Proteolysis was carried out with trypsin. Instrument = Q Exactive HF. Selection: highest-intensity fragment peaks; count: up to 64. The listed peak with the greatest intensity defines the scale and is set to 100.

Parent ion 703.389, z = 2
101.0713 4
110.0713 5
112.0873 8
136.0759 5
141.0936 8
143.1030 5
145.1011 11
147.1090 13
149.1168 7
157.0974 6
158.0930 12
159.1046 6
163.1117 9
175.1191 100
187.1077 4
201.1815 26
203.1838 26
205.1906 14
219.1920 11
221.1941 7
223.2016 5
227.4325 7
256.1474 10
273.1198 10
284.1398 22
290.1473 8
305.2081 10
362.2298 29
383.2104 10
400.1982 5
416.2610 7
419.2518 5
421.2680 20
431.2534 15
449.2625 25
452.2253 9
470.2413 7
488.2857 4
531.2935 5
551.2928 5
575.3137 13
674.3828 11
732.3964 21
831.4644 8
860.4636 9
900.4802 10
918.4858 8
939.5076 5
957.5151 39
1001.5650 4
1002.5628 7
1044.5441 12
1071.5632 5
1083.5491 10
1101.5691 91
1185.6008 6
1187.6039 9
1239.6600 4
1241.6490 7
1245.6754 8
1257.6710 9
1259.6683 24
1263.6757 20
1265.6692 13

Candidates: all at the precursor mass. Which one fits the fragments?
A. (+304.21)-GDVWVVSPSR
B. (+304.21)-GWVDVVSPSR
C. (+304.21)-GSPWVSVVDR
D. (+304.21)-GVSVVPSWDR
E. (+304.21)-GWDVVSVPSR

C, that is, (+304.21)-GSPWVSVVDR. Compare the matched b and y ions: 3 for A, 3 for B, 13 for C, 4 for D and 3 for E.

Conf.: 99%
Ions assigned: 112.0873 Imm-R-NH3; 158.0930 y1-NH3; 175.1191 y1; 187.1077 internal VS; 273.1198 y2-NH3; 284.1398 internal PW; 290.1473 y2; 362.2298 b1; 421.2680 a2; 431.2534 b2-H2O; 449.2625 b2; 470.2413 internal SPWV; 488.2857 y4; 575.3137 y5; 674.3828 y6; 732.3964 b4; 831.4644 b5; 860.4636 y7; 900.4802 b6-H2O; 918.4858 b6; 939.5076 y8-H2O; 957.5151 y8; 1044.5441 y9